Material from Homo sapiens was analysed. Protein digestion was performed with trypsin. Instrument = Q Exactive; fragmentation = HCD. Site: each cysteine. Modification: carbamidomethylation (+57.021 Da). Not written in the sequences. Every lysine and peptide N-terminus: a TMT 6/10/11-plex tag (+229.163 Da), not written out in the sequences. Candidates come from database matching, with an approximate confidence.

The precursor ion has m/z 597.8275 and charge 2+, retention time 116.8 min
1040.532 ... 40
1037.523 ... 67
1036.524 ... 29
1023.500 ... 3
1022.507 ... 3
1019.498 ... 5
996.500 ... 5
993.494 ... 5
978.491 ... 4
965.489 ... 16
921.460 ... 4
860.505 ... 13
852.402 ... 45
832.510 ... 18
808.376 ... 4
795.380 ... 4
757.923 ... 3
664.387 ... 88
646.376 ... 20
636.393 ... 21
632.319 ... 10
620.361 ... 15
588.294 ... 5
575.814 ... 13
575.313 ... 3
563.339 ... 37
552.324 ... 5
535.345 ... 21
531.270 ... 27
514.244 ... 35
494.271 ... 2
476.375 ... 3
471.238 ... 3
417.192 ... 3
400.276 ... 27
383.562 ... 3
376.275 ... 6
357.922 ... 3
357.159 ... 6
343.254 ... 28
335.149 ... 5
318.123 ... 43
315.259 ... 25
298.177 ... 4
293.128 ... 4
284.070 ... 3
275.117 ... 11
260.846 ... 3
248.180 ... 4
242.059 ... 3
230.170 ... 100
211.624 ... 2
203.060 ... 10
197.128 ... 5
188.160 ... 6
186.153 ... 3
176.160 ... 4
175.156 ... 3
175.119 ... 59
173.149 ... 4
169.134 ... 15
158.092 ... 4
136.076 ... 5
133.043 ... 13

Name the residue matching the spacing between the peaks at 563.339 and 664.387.
A difference of 101.048 is observed; it matches threonine (T), residue mass 101.048.

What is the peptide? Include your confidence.
LGYTPVCR
ID confidence: confident, 99%

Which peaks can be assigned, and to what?
175.119 is y_1; 335.149 is y_2; 531.270 is y_4; 632.319 is y_5; 795.380 is y_6; 852.402 is y_7; 343.254 is b_1; 400.276 is b_2; 563.339 is b_3; 664.387 is b_4; 860.505 is b_6; 158.092 is y_1-17; 318.123 is y_2-17; 417.192 is y_3-17; 514.244 is y_4-17; 646.376 is b_4-18; 315.259 is a_1; 535.345 is a_3; 636.393 is a_4; 832.510 is a_6; 169.134 is PV-28 internal; 197.128 is PV internal; 298.177 is TPV internal; 357.159 is PVC internal; 133.043 is immonium C(cam); 136.076 is immonium Y; 230.170 is intact tag

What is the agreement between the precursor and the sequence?
The m/z calculates to 597.8288, so the error is -2.1 ppm.

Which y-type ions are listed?
y1, y2, y4, y5, y6 and y7.

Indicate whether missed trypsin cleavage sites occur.
The peptide contains none.

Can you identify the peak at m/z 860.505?
Peak at m/z 860.505, assigned b_6: the first 6 residues (LGYTPV), charge 1+.